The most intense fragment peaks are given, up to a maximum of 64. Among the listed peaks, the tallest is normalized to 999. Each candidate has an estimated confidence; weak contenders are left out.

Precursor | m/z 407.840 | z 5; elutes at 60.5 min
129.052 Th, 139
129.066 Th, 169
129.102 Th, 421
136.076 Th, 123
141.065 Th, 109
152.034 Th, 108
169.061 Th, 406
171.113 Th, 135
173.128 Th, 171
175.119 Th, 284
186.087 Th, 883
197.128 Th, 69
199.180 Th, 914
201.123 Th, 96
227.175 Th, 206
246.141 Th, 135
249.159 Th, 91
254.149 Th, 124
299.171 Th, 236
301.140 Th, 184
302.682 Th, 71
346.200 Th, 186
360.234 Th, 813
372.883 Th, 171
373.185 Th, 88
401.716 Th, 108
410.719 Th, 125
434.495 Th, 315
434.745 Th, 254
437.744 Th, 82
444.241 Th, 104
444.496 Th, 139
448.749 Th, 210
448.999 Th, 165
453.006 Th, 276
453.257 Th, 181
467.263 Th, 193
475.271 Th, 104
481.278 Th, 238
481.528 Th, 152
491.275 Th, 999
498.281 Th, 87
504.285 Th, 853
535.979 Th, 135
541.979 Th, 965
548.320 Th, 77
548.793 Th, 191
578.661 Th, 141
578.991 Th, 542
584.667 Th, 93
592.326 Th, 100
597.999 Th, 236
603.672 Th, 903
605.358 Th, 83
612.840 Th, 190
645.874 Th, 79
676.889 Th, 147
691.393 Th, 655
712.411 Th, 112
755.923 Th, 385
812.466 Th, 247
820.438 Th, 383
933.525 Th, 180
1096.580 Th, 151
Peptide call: LLGQLSAKKYLESLMGKR
P(correct): 0.99
PTMs: none
Formula: C91H159N25O25S
Calculated mass: 2034.1660 Da
Matched intensity: 66%
Cleavages seen: 15 of 17
Protein match: VIP peptides (VIP, P01282)
Protein positions: 93-110
Species: Homo sapiens
Interpreted peaks:
129.052 Th, 139 (?)
129.066 Th, 169 (?)
129.102 Th, 421 (?)
136.076 Th, 123 (imm Y)
141.065 Th, 109 (?)
152.034 Th, 108 (?)
169.061 Th, 406 (?)
171.113 Th, 135 (internal LG)
173.128 Th, 171 (internal LS-CO)
175.119 Th, 284 (y1+)
186.087 Th, 883 (internal GQ)
197.128 Th, 69 (?)
199.180 Th, 914 (a2+)
201.123 Th, 96 (internal LS)
227.175 Th, 206 (b2+)
246.141 Th, 135 (y4++)
249.159 Th, 91 (?)
254.149 Th, 124 (?)
299.171 Th, 236 (internal LGQ)
301.140 Th, 184 (?)
302.682 Th, 71 (y5++)
346.200 Th, 186 (y6++)
360.234 Th, 813 (y3+)
372.883 Th, 171 (?)
373.185 Th, 88 (?)
401.716 Th, 108 (y7-H2O++)
410.719 Th, 125 (y7++)
434.495 Th, 315 (?)
434.745 Th, 254 (?)
437.744 Th, 82 (?)
444.241 Th, 104 (?)
444.496 Th, 139 (?)
448.749 Th, 210 (?)
448.999 Th, 165 (?)
453.006 Th, 276 (?)
453.257 Th, 181 (?)
467.263 Th, 193 (y8++)
475.271 Th, 104 (y12+++)
481.278 Th, 238 (?)
481.528 Th, 152 (?)
491.275 Th, 999 (y4+)
498.281 Th, 87 (?)
504.285 Th, 853 (y13+++)
535.979 Th, 135 (?)
541.979 Th, 965 (y14+++)
548.320 Th, 77 (?)
548.793 Th, 191 (y9++)
578.661 Th, 141 (?)
578.991 Th, 542 (?)
584.667 Th, 93 (y15+++)
592.326 Th, 100 (?)
597.999 Th, 236 (?)
603.672 Th, 903 (y16+++)
605.358 Th, 83 (?)
612.840 Th, 190 (y10++)
645.874 Th, 79 (?)
676.889 Th, 147 (y11++)
691.393 Th, 655 (y6+)
712.411 Th, 112 (y12++)
755.923 Th, 385 (y13++)
812.466 Th, 247 (y14++)
820.438 Th, 383 (y7+)
933.525 Th, 180 (y8+)
1096.580 Th, 151 (y9+)

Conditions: This one is from Homo sapiens. Proteolysis: trypsin. Fragmented using HCD.